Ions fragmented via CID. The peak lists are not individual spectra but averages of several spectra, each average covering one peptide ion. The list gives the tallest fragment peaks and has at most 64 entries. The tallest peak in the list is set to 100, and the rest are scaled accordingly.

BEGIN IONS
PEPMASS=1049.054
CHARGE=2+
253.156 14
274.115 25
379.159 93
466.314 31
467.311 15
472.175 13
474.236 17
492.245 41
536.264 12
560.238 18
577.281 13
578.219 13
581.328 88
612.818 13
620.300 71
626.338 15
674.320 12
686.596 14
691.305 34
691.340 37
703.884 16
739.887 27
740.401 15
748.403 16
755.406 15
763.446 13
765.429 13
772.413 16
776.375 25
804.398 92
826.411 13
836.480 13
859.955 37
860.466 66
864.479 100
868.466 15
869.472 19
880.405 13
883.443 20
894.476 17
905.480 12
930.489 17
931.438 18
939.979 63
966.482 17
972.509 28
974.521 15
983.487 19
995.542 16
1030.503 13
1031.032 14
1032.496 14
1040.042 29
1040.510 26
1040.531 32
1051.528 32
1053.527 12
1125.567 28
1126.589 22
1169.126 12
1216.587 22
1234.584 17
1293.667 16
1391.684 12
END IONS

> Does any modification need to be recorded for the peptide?
Affirmative: carbamidomethylation on C18.

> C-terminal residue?
Leucine or isoleucine, L/I.

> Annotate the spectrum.
m/z 379.16: y3
m/z 492.25: y4
m/z 620.30: y5
m/z 691.34: y6
m/z 804.40: y7
m/z 972.51: y9
m/z 466.31: b4
m/z 581.33: b5
m/z 765.43: b7
m/z 864.48: b8
m/z 1125.57: b11
m/z 1293.67: b13
m/z 703.88: b14 2+
m/z 859.96: b17 2+
m/z 939.98: b18 2+
m/z 983.49: b19 2+
m/z 474.24: y4-H2O
m/z 674.32: y6-NH3
m/z 1216.59: y12-NH3
m/z 253.16: b2-NH3
m/z 748.40: b7-NH3
m/z 931.44: b18-NH3 2+
m/z 974.52: b19-H2O 2+
m/z 836.48: a8
m/z 1040.04: precursor-H2O 2+
m/z 1040.53: precursor-NH3 2+
m/z 274.12: int. LC(+57.02)
m/z 467.31: b4 iso1
m/z 860.47: b17 2+ iso1
m/z 1126.59: b11 iso1

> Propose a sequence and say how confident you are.
#1 LRPVDPSVSSSPALAQLC(+57.02)SL (confidence 99%)

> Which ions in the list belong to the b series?
b4, b5, b7, b8, b11, b13, b14, b17, b18 and b19.

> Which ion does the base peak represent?
Ion: b8. m/z: 864.479. Corresponds to the first 8 residues (LRPVDPSV), charge 1+.

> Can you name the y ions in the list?
y3, y4, y5, y6, y7 and y9.

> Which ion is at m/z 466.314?
mz=466.314; ion=b4; description=the first 4 residues (LRPV), charge 1+